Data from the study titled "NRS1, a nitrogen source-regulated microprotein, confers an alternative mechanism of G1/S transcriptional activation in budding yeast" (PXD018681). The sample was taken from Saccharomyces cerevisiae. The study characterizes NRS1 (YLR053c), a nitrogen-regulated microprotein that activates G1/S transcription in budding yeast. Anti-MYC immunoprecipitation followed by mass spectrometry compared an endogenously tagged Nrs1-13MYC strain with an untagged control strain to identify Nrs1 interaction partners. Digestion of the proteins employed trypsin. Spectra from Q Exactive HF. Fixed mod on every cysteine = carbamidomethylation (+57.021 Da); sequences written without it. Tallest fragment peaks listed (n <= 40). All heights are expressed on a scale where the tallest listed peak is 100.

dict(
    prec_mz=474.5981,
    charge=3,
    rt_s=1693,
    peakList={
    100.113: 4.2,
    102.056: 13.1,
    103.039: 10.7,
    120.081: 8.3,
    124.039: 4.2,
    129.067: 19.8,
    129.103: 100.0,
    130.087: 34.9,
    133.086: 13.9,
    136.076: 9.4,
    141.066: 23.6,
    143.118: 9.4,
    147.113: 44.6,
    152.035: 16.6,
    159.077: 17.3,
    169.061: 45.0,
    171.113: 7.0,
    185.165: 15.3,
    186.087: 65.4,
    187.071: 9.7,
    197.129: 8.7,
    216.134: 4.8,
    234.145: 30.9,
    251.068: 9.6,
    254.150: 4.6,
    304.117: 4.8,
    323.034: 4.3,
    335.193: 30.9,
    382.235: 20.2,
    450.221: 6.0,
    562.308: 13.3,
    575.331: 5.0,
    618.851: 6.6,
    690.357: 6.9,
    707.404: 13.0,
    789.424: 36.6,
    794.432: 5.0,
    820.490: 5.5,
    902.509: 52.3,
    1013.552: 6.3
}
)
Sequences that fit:
1. GQIVGRYVVDTSK - high, 99%
Molecular formula: C62H104N18O20
Monoisotopic mass: 1420.7674 Da
Explained intensity: 53%
Backbone bonds with an ion: 6 of 12
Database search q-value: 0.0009
Source protein: Alcohol dehydrogenase 1 (ADH1, P00330)
Residues: 336-348
Identified fragments: y1-H2O at 129.10, b2 at 186.09, b2-NH3 at 169.06, y1 at 147.11, y1-NH3 at 130.09, y3 at 335.19, y2 at 234.15, y10++ at 562.31, immonium Y at 136.08, y11++ at 618.85, y4 at 450.22, y2-H2O at 216.13, DTS internal at 304.12